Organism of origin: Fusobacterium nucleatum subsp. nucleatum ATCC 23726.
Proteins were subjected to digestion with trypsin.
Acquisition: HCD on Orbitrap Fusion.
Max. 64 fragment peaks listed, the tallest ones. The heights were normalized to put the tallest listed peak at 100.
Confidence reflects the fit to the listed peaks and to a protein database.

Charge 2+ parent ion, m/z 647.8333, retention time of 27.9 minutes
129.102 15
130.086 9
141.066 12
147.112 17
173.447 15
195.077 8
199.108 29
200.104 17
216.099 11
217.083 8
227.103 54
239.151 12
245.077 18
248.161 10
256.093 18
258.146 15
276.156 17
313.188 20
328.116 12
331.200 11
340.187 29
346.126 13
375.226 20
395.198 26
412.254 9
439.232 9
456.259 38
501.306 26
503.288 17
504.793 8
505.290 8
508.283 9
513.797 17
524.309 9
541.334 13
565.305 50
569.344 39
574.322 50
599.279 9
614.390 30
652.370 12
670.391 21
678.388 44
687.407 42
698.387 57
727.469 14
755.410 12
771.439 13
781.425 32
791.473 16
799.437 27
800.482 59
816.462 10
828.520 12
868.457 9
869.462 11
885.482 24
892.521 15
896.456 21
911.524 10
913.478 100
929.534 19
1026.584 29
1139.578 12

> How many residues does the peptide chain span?
Length: 12 residues.

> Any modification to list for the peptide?
Modified: yes (oxidation on M10).

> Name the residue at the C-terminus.
K = lysine.

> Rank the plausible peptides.
GTDETILGIM(+15.99)TK
P(correct): 0.99

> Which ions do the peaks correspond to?
y1-H2O = 129.102; y1-NH3 = 130.086; b2-H2O = 141.066; y1 = 147.112; y2 = 248.161; b3-H2O = 256.093; y3-CH4SO = 331.200; y3 = 395.198; y5-CH4SO = 501.306; y4 = 508.283; y5 = 565.305; y6-CH4SO = 614.390; y6 = 678.388; y7-CH4SO = 727.469; y7 = 791.473; y8-CH4SO = 828.520; y8 = 892.521
Further peaks fit a co-eluting peptide: VRAELETNPELLAQVEK/3 at m/z 647.02, with y2 = 276.156; y3 = 375.226; b4 = 456.259; y4 = 503.288; b5 = 569.344; y5 = 574.322; y6 = 687.407; b6 = 698.387; b7 = 799.437; b8 = 913.478; y8 = 929.534; y9 = 1026.584; b10 = 1139.578